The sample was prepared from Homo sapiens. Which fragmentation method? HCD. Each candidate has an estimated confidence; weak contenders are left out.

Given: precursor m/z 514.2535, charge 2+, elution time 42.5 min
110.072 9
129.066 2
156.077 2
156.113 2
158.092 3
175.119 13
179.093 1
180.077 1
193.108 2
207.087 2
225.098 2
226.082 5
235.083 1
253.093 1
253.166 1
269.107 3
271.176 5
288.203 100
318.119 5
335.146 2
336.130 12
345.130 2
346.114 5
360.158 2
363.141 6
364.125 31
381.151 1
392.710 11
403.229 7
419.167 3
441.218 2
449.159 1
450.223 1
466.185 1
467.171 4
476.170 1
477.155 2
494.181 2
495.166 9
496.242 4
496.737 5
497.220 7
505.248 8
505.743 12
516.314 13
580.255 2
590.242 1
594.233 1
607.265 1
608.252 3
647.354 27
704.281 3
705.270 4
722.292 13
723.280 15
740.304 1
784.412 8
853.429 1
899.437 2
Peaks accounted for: 288.203: y2, 364.125: b3-NH3, 647.354: y5, 723.280: b6-NH3, 722.292: b6-H2O, 175.119: y1, 516.314: y4, 505.743: precursor-NH3++, 392.710: y6++, 110.072: immonium H, 495.166: b4-NH3, 505.248: precursor-H2O++, 784.412: y6, 403.229: y3, 497.220: internal-N[Deamidated]HML, 363.141: b3-H2O, 226.082: b2-H2O, 271.176: y2-NH3, 269.107: internal-HM, 608.252: b5-NH3, 158.092: y1-NH3, 899.437: y7, 225.098: internal-N[Deamidated]H-CO, 494.181: b4-H2O, 441.218: y7-H2O++, 360.158: internal-MLD, 381.151: b3, 253.093: internal-N[Deamidated]H, 607.265: b5-H2O, 450.223: y7++, 740.304: b6
Top candidate: QN[Deamidated]HMLDLR 99%
Chemical formula: C42H70N14O14S
Theoretical neutral mass: 1026.4917 Da
Mass error: +0.8 ppm
Matched intensity: 81%
Cleavages seen: 7 of 7
Residues the ladder does not order: none